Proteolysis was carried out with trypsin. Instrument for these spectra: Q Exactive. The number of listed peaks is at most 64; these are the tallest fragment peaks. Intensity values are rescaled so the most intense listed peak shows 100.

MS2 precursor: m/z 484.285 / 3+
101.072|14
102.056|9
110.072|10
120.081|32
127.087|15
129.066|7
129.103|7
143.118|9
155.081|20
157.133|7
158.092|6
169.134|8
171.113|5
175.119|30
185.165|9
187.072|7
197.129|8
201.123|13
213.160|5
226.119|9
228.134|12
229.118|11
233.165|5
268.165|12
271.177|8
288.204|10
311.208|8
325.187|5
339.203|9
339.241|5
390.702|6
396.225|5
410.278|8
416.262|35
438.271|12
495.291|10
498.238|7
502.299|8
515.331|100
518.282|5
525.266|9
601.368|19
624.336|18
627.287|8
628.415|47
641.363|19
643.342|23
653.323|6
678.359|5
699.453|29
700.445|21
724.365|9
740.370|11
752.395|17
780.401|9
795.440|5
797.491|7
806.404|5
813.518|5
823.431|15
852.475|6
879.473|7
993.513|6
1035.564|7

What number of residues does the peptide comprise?
The peptide is 14 residues long.

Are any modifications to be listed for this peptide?
Negative.

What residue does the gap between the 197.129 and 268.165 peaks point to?
That is a gap of 71.036, so it matches alanine (A) (residue mass 71.037).

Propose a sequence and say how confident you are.
VPAGIGEQAIVQIR - 95%

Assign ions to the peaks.
101.072	Q immonium
102.056	E immonium
129.066	internal AG
143.118	internal GI-CO
158.092	y1-NH3
169.134	a2
171.113	internal GI
175.119	y1
185.165	internal IV-CO
187.072	internal GE
197.129	b2
213.160	internal IV
226.119	internal PAG
228.134	internal VQ
268.165	b3
271.177	y2-NH3
288.204	y2
325.187	b4
339.203	internal PAGI
396.225	internal PAGIG
410.278	a5
416.262	y3
438.271	b5
495.291	b6
515.331	y4
525.266	internal PAGIGE
624.336	b7
628.415	y5
699.453	y6
752.395	b8
795.440	a9
806.404	b9-NH3
823.431	b9
Looks chimeric with: VGFIGVVHPELER/3 at m/z 484.61, with y5 643.342, y6 780.401, y7 879.473, b10 1035.564